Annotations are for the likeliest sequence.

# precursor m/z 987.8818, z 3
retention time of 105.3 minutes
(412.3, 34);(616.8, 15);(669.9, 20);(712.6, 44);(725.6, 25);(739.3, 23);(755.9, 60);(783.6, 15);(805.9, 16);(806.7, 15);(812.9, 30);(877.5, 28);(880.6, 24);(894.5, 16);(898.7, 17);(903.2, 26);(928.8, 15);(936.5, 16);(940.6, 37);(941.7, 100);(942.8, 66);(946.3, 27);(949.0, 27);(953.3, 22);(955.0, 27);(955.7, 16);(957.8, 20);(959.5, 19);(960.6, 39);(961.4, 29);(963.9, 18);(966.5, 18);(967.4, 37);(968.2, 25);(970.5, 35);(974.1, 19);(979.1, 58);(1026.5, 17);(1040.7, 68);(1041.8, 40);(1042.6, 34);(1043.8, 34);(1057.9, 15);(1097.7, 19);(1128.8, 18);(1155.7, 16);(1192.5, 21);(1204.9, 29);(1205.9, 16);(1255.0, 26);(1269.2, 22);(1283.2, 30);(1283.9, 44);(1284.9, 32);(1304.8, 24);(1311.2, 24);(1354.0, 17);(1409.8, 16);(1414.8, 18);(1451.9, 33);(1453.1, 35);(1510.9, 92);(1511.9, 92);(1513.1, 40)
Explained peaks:
| m/z | ion |
|---|---|
| 941.7 | y8 |
| 1155.7 | y10 |
| 1510.9 | y13 |
| 755.9 | y13++ |
| 812.9 | y14++ |
| 1204.9 | y21++ |
| 1269.2 | y22++ |
| 1354.0 | y24++ |
| 903.2 | y24+++ |
| 940.6 | y25+++ |
| 877.5 | b8 |
| 1040.7 | b9 |
| 669.9 | b12++ |
| 1451.9 | b13 |
| 960.6 | b17++ |
| 942.8 | y8 iso1 |
| 1041.8 | b9 iso1 |
| 1511.9 | y13 iso1 |
What it could be:
- (+43.01)-VLVAQHDAYKGLLPEELTPLILETQK | 80%
Observed mass: 2960.624 Da

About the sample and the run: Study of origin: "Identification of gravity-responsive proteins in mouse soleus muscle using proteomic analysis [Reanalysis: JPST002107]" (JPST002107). organism=Mus musculus. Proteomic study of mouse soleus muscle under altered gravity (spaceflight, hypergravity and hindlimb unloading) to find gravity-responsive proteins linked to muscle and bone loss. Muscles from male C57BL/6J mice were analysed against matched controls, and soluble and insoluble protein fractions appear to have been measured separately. The enzyme used for digestion was trypsin. Instrument of acquisition: LTQ Orbitrap Elite. Expect fragment mass errors of up to 0.5 m/z.